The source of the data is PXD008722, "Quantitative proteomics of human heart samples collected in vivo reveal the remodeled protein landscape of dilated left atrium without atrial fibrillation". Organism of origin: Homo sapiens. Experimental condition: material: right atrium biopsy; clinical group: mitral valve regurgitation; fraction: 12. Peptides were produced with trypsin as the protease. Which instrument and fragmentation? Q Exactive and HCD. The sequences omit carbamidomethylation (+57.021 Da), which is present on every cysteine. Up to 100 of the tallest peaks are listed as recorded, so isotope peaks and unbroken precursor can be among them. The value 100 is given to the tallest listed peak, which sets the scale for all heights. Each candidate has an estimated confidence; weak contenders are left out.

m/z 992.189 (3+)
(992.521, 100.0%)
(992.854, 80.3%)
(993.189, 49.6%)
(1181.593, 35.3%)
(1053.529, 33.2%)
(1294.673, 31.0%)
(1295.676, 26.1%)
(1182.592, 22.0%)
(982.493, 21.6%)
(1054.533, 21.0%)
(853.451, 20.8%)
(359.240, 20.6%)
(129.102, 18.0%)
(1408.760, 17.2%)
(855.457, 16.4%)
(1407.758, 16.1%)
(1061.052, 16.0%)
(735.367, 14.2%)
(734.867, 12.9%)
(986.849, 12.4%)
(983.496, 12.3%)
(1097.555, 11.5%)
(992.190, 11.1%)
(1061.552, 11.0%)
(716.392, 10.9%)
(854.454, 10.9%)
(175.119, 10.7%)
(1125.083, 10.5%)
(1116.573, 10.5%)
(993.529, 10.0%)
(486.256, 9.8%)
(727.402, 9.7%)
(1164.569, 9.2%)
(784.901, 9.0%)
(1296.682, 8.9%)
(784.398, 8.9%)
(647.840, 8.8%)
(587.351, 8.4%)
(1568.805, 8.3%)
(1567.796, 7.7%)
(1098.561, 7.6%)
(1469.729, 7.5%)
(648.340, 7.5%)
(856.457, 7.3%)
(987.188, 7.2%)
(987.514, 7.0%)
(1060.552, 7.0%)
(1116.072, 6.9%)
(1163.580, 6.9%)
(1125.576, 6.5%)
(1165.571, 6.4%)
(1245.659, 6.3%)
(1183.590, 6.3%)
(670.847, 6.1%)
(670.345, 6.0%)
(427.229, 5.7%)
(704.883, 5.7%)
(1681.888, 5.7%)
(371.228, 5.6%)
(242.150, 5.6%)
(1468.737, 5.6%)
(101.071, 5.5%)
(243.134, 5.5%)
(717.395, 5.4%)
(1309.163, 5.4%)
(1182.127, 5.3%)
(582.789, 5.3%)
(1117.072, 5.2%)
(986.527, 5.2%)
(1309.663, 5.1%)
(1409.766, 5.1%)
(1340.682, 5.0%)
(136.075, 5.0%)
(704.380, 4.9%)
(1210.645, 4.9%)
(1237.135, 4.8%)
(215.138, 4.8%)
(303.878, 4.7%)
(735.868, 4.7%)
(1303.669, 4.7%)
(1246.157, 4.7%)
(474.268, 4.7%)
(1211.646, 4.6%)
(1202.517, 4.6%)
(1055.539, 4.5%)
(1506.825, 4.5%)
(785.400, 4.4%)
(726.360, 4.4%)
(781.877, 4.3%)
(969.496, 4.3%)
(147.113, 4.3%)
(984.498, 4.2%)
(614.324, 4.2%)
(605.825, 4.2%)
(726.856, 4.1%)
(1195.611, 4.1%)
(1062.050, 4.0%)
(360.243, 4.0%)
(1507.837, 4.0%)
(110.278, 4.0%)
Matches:
* KLEDQLQGGQLEEVILQAEHELN(deam)LAR [confident]
Modified residues: deamidation on N23 | Calculated mass: 2973.5407 Da | Matched intensity: 65% | Bond coverage: 20 of 25 | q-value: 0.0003 | Measured neutral mass: 2973.545 Da
Peak annotations: 101.071: imm(Q), 175.119: y1, 215.138: int LE-CO, 242.150: int QL, 243.134: int LE, 359.240: y3, 360.243: y3 isotope, 371.228: b3, 427.229: y7++, 474.268: y4, 486.256: b4, 582.789: y10-NH3++, 587.351: y5, 605.825: b11++, 647.840: y11++, 648.340: y11++ isotope, 670.345: b12++, 670.847: b12++ isotope, 704.380: y12++, 704.883: y12++ isotope, 716.392: y6, 717.395: y6 isotope, 726.360: b13-NH3++, 726.856: b13-NH3++ isotope, 727.402: b6, 734.867: b13++, 735.367: b13++ isotope, 735.868: b13++ 2nd isotope, 784.398: b14++, 784.901: b14++ isotope, 785.400: b14++ 2nd isotope, 853.451: y7, 854.454: y7 isotope, 855.457: b7, 856.457: b7 isotope, 969.496: b9, 982.493: y8, 983.496: y8 isotope, 984.498: y8 2nd isotope, 992.190: precursor+++, 1053.529: y9, 1054.533: y9 isotope, 1055.539: y9 2nd isotope, 1060.552: y19++, 1061.052: y19++ isotope, 1061.552: y19++ 2nd isotope, 1062.050: y19++ 3rd isotope, 1097.555: b10, 1098.561: b10 isotope, 1116.072: y20-NH3++, 1116.573: y20-NH3++ isotope, 1117.072: y20-NH3++ 2nd isotope, 1163.580: y10-H2O, 1164.569: y10-NH3, 1165.571: y10-NH3 isotope, 1181.593: y10, 1182.592: y10 isotope, 1183.590: y10 2nd isotope, 1210.645: b11, 1211.646: b11 isotope, 1294.673: y11, 1295.676: y11 isotope, 1296.682: y11 2nd isotope, 1407.758: y12, 1408.760: y12 isotope, 1409.766: y12 2nd isotope, 1468.737: b13, 1469.729: b13 isotope, 1506.825: y13, 1507.837: y13 isotope, 1567.796: b14, 1568.805: b14 isotope